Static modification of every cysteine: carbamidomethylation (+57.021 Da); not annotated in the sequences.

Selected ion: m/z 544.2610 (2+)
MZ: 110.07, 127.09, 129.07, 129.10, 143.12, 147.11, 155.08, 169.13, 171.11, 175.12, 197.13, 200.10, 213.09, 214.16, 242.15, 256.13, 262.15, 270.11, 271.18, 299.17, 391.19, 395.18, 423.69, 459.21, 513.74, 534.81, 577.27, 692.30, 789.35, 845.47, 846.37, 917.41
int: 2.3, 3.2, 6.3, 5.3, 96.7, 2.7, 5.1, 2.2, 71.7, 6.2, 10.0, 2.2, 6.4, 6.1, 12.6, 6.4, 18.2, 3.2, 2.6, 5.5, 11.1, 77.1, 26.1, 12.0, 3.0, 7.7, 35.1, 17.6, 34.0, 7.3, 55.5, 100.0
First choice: AVAGPDWESR, 99%
Monoisotopic mass: 1086.5094 Da; Matched intensity: 93%; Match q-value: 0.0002; Measured neutral mass: 1086.507 Da; Order not fixed by the main ion series: A1-V2
Annotation: internal-GP-CO at 127.09, internal-AG at 129.07, a2 at 143.12, internal-GP at 155.08, b2 at 171.11, y1 at 175.12, internal-PD at 213.09, a3 at 214.16, b3 at 242.15, y2 at 262.15, internal-GPD at 270.11, a4 at 271.18, b4 at 299.17, y3 at 391.19, y6^2 at 395.18, y7^2 at 423.69, y8^2 at 459.21, y4 at 577.27, y5 at 692.30, y6 at 789.35, y7 at 846.37, y8 at 917.41

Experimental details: Organism: Toxoplasma gondii RH. Sample details: strain: RH Δku80 TATi; material: tachyzoites; treatment: biotin; dose: 150 µM; time: 24 h; medium: ED1 medium in human foreskin fibroblasts; extract: streptavidin pulldown. Peptides were generated by digestion with trypsin. The measurements were made on Q Exactive.